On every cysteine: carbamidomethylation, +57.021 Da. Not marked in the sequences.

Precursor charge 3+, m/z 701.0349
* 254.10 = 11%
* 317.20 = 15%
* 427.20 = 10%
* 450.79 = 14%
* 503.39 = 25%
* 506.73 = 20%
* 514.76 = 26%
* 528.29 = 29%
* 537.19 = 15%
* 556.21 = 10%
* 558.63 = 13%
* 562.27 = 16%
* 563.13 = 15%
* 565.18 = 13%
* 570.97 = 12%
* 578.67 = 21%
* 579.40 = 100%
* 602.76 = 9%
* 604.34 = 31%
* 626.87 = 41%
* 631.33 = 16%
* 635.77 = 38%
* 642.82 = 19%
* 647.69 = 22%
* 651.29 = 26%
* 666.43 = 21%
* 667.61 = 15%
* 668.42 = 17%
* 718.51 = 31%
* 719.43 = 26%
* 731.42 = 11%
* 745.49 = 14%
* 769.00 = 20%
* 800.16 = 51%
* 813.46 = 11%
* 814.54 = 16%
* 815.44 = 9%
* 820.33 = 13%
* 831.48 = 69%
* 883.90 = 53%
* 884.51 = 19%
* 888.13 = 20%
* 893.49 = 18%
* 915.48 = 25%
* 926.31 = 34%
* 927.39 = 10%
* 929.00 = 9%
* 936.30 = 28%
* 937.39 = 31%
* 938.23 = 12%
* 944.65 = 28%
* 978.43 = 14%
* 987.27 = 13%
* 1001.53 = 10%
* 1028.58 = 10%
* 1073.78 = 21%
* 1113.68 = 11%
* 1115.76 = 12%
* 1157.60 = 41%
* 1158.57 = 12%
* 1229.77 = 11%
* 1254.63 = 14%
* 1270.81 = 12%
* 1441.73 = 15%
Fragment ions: 579.40 = b11^2+, 831.48 = y7, 883.90 = b16-H2O^2+, 800.16 = b15^2+, 1157.60 = b11, 626.87 = b12-H2O^2+, 635.77 = b12^2+, 604.34 = y5, 718.51 = y6, 528.29 = b5, 944.65 = y8, 651.29 = y11^2+, 514.76 = b10^2+, 503.39 = y4, 915.48 = b9, 1073.78 = y9, 814.54 = y7-NH3, 317.20 = y3, 978.43 = b18^2+, 1270.81 = b12, 1158.57 = b11 isotope, 813.46 = y7-H2O, 1028.58 = b10, 1001.53 = y18^2+, 815.44 = y7-NH3 isotope
Peptide candidates:
1. VLSNNSDANLELINTWVAK, firm, 99%
Elemental formula: C92H149N25O31
Precursor error: -1.1 ppm
Explained intensity: 54%
Backbone bonds with an ion: 12 of 18
Protein match: Plasma protease C1 inhibitor (SERPING1, P05155)
Protein positions: 250-268
Species: Homo sapiens
Neutral mass: 2100.083 Da
Stretches of unproven order: L2-N5, S6-A8, V17-A18

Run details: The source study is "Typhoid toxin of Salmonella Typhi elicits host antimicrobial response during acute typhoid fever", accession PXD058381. In terms of species, the sample is from Homo sapiens. Proteins were cut into peptides with trypsin. These are CID spectra acquired on LTQ Orbitrap Elite. Fragment m/z values are accurate only to about 0.5.